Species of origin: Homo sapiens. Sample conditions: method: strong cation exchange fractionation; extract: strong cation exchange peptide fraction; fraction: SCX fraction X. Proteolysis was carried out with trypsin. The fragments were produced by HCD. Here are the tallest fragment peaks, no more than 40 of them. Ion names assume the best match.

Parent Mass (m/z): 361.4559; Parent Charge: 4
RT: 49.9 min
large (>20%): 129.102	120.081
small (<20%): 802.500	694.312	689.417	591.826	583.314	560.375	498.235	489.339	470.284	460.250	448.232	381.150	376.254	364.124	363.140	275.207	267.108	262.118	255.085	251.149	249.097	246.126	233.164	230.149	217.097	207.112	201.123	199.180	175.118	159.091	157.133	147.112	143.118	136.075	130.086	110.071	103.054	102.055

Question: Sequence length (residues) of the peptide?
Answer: The peptide has 12 residues.

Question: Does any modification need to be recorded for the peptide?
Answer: None to report.

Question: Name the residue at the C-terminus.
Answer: Lysine (K)

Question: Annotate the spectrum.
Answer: 147.112 -> y1 +K, 275.207 -> y2 +K, 376.254 -> y3 +T, 489.339 -> y4 +L, 560.375 -> y5 +A, 689.417 -> y6 +E, 802.500 -> y7 +I, 470.284 -> y8++ +H, 591.826 -> y10++ +NE, 129.102 -> y1-H2O, 130.086 -> y1-NH3, 583.314 -> y10-NH3++, 233.164 -> a2, 230.149 -> int TK, 249.097 -> int EH-H2O, 251.149 -> int HI, 262.118 -> int FN, 267.108 -> int EH, 363.140 -> int NEH-H2O, 381.150 -> int NEH, 102.055 -> immonium E, 110.071 -> immonium H, 120.081 -> immonium F

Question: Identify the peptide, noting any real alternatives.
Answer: LFNEHIEALTKK, 99%

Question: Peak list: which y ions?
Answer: y1, y2, y3, y4, y5, y6, y7, y8 and y10.

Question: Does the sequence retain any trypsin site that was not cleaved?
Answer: 1 in total, after K11.

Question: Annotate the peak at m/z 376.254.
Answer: It is y3 at m/z 376.254: the last 3 residues (TKK), charge 1+.